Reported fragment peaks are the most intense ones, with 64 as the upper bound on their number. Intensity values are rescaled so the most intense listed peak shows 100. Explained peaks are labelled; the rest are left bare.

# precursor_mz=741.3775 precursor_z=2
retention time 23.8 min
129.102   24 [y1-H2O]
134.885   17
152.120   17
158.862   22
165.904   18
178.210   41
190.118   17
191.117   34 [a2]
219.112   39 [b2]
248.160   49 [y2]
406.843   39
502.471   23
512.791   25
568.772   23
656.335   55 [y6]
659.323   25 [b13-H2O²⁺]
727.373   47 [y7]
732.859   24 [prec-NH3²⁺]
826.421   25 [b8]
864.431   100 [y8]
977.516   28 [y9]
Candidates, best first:
1) FATNALHAGHDVTK	fairly confident
Formula: C65H100N20O20 | Mass error: -1.2 ppm | Matched intensity: 65% | Cleavages seen: 6 of 13 | Organism: Flavobacterium johnsoniae | Stretches of unproven order: F1-A2, T3-A5, G9-V12, T13-K14

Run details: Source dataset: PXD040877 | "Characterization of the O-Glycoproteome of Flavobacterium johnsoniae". Material from Flavobacterium johnsoniae UW101 was analysed. Sample conditions: strain: UW101; extract: SDS-PAGE gel bands, trypsin digest. Digestion protease: trypsin. Spectra were acquired on Orbitrap Fusion Lumos.